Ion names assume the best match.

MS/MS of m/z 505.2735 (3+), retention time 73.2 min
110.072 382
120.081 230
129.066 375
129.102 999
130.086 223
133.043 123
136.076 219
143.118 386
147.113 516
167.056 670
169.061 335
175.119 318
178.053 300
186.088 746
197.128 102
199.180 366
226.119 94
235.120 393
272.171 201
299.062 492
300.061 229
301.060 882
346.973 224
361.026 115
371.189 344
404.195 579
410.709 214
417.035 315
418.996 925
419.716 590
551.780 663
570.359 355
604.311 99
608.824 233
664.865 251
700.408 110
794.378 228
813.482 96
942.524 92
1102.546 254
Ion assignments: y1 +K = 147.11; y6 = 570.36; y8 +DK = 813.48; y9 +E = 942.52; y10 +C(cam) = 1102.55; y10^2+ = 551.78; y12^2+ +LI = 664.87; b2 +GQ = 186.09; y1-H2O = 129.10; y1-NH3 = 130.09; b2-NH3 = 169.06; immonium C(cam) = 133.04
First choice: GQLIC(cam)EDKPAVGVK, 0.90
Backbone bonds with an ion: 6 of 13; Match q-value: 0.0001; Protein match: Transthyretin-like family protein (ttr-8, Q95Y93)

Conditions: The analysed material came from Caenorhabditis elegans. Young adult worms sonicated in PTS buffer; biotinylated proteins enriched on streptavidin agarose; reduced, alkylated, trypsin digested, detergent removed, C18 desalted. Experimental condition: material: whole animals, neuronal proteins labelled by TurboID; genotype: pkc-1(nj3) loss of function; pan-neuronal TurboID; time: young adult; extract: streptavidin-enriched proteins, total peptides. Proteins were subjected to digestion with trypsin. Setup: Q Exactive HF, HCD.